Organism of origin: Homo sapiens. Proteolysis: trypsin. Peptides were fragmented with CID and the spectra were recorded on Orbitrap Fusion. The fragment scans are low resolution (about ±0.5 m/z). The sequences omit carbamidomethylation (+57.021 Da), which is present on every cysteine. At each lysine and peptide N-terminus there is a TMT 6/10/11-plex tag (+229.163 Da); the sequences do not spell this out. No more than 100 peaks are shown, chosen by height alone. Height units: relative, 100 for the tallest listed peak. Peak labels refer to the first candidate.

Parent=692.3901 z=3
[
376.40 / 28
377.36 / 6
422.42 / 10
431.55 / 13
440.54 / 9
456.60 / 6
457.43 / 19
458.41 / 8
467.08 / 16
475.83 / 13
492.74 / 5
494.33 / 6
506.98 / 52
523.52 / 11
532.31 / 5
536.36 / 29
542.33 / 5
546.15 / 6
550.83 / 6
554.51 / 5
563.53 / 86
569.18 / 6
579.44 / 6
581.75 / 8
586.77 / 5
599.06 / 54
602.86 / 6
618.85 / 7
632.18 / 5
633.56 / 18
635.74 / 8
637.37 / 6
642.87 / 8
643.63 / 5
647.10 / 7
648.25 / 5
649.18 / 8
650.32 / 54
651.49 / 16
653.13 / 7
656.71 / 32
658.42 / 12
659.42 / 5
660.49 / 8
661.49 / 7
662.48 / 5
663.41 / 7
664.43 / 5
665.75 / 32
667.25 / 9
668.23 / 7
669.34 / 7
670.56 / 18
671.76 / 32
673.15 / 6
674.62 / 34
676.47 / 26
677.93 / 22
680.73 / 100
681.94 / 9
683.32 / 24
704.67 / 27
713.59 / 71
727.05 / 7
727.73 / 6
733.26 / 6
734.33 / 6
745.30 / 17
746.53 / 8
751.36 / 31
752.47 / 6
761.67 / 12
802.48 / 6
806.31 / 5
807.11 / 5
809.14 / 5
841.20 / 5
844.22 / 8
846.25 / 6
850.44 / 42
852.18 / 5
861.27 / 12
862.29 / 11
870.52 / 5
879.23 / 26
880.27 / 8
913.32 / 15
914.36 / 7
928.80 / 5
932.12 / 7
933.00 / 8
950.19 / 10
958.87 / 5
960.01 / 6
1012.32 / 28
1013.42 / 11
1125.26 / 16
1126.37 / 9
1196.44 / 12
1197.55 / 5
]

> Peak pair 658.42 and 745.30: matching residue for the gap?
A difference of 86.88 is observed; it matches serine (S), residue mass 87.03.

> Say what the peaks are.
- y1 or y4^2+, 376.40
- b7^2+, 457.43
- y6^2+, 475.83
- b8^2+, 506.98
- y7^2+, 532.31
- y2, 536.36
- b9^2+, 563.53
- y8^2+, 581.75
- b10^2+, 599.06
- y3, 650.32
- y3 13C, 651.49
- b4, 658.42
- b4 13C, 659.42
- y10^2+, 665.75
- b12^2+, 713.59
- b5, 745.30
- y4, 751.36
- y4 13C, 752.47
- b13-H2O^2+, 761.67
- b14^2+, 850.44
- y5, 879.23
- y5 13C, 880.27
- b7, 913.32
- b7 13C, 914.36

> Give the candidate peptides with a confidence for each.
LSDLSPAVIAQTNCK (99%)